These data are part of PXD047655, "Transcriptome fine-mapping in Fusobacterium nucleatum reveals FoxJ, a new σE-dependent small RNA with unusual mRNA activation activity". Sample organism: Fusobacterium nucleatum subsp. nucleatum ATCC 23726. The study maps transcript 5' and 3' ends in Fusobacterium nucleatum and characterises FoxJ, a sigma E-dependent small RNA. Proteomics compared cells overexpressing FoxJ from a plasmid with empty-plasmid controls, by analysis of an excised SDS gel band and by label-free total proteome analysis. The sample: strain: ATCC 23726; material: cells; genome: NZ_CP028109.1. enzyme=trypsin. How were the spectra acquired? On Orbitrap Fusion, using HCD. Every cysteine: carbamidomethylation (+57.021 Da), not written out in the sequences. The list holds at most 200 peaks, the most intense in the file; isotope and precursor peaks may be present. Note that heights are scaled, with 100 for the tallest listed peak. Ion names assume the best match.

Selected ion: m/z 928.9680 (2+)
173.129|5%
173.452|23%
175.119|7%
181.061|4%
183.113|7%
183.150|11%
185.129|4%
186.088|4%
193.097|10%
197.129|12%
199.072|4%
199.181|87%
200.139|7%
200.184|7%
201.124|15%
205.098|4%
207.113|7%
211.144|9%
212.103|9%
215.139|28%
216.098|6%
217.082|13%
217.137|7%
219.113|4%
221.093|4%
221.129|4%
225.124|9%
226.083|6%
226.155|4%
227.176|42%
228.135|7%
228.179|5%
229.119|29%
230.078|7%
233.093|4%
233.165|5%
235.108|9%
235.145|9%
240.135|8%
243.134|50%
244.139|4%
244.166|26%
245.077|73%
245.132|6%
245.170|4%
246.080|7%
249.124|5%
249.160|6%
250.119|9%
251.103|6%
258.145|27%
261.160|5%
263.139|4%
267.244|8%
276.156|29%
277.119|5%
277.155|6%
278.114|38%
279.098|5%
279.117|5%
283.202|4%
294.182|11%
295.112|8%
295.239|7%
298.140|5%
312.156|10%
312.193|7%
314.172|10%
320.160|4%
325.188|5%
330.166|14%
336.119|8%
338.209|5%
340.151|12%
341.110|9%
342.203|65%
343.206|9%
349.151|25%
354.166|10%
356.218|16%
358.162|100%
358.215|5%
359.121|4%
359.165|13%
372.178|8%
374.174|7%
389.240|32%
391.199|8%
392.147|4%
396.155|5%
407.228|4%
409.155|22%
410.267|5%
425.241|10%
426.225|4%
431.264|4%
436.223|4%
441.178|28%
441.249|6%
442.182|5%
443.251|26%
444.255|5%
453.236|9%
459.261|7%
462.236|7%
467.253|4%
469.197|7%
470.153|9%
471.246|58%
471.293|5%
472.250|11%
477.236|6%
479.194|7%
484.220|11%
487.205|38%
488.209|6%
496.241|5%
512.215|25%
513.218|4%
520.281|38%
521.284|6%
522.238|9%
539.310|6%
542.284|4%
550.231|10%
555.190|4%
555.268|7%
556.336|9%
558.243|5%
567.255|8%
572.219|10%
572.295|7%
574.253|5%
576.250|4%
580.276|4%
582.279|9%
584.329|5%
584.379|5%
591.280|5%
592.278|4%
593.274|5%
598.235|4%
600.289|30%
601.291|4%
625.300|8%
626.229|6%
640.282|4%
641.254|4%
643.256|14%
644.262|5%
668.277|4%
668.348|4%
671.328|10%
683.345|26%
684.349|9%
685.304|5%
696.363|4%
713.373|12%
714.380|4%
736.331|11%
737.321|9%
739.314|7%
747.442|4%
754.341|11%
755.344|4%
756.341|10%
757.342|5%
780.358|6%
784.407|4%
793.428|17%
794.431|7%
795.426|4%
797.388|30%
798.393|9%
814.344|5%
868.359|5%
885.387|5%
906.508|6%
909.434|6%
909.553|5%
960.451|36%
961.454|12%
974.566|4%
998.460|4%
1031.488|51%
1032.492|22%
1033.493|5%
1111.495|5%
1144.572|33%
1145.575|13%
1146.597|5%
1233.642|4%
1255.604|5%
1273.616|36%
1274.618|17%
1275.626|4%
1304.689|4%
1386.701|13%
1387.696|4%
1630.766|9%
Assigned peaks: 199.181 is a2 | 200.184 is a2+i | 227.176 is b2 | 228.179 is b2+i | 258.145 is y2-18 | 276.156 is y2 | 314.172 is internal EIA | 338.209 is internal IEI-18 | 340.151 is internal LDE-18 | 342.203 is b3 | 343.206 is b3+i | 349.151 is internal AYN | 354.166 is internal EIE-18 | 356.218 is internal IEI | 358.162 is internal LDE | 359.165 is internal LDE+i | 372.178 is internal EIE | 374.174 is internal MIE | 389.240 is y3 | 409.155 is internal NYM | 441.178 is internal YNY | 442.182 is internal YNY+i | 443.251 is a4 | 444.255 is a4+i | 453.236 is b4-18 | 462.236 is internal IAYN | 471.246 is b4 | 472.250 is b4+i | 477.236 is internal EIAY | 487.205 is internal DEIE | 488.209 is internal DEIE+i | 512.215 is internal AYNY | 513.218 is internal AYNY+i | 520.281 is y4 | 521.284 is y4+i | 522.238 is internal NYMI | 556.336 is a5 | 572.219 is internal YNYM | 584.329 is b5 | 683.345 is y5 | 684.349 is y5+i | 713.373 is b6 | 714.380 is b6+i | 780.358 is y6-17 | 797.388 is y6 | 798.393 is y6+i | 960.451 is y7 | 961.454 is y7+i | 1031.488 is y8 | 1032.492 is y8+i | 1033.493 is y8+2i | 1144.572 is y9 | 1145.575 is y9+i | 1255.604 is y10-18 | 1273.616 is y10 | 1274.618 is y10+i | 1275.626 is y10+2i | 1386.701 is y11 | 1387.696 is y11+i | 1630.766 is y13
Top hit: ILDEIEIAYNYMIEK
Posterior probability: 99%
Alternative assignments: none in contention
Modified residues: none; Molecular formula: C85H133N17O27S; Theoretical neutral mass: 1855.9278 Da; Precursor error: -3.4 ppm; Cleavages seen: 12 of 14; From protein: UDP-N-acetylmuramoylalanine--D-glutamate ligase (murD, Q8RDQ1); Observed mass: 1855.921 Da; Stretches of unproven order: E14-K15